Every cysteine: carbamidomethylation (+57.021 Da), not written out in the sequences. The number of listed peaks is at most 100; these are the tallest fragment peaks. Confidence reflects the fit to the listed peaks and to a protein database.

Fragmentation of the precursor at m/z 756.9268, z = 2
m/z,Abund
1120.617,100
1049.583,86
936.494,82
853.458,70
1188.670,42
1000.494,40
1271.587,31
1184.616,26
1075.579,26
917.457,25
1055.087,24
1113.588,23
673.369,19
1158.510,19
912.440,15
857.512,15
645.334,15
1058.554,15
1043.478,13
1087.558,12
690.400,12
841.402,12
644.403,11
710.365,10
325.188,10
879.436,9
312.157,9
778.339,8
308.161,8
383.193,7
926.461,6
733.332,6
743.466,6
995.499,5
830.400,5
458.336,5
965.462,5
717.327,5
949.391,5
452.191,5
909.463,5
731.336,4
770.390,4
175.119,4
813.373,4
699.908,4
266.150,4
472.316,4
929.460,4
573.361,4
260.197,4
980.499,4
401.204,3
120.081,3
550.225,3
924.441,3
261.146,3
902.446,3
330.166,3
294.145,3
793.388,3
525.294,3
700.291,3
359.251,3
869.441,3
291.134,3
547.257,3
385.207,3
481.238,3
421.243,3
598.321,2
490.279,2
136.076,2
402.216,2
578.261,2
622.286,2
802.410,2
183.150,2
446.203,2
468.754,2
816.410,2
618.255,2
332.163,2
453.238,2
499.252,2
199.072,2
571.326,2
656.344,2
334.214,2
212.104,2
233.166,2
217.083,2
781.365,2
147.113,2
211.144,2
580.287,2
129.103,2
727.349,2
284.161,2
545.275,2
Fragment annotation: 147.113 [y1+ +K], 260.197 [y2+ +I], 458.336 [y4+ +VV], 573.361 [y5+ +D], 644.403 [y6+ +A], 743.466 [y7+ +V], 857.512 [y8+ +N], 1075.579 [y9+ +W(diox)], 1188.670 [y10+ +L], 699.908 [y12++ +PI], 212.104 [b2+ +NP], 325.188 [b3+ +I], 656.344 [b5+ +LW(diox)], 770.390 [b6+ +N], 869.441 [b7+ +V], 129.103 [y1-H2O+], 1058.554 [y9-NH3+], 308.161 [b3-NH3+], 421.243 [b4-NH3+]
Best match: NPILW(diox)NVADVVIK (prob. 0.90)
PTMs: dioxidation on W5; Formula: C70H113N17O20; Explained intensity: 16%; Bonds covered: 11 of 12; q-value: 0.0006; Taxon: Homo sapiens; Order not shown by the fragments: none

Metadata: The study's record names Homo sapiens and Toxoplasma gondii RH. Conditions of this sample: strain: RH AP2XII-1 mAID / AP2XI-2 mAID; material: infected human foreskin fibroblast cells; genotype: AP2XII-1 and AP2XI-2 conditional double knockdown (auxin-inducible degron); treatment: indole-3-acetic acid (AP2 depletion); time: 48 h; medium: DMEM with 10% fetal bovine serum. Proteolysis was carried out with trypsin. The measurements were made on Q Exactive HF.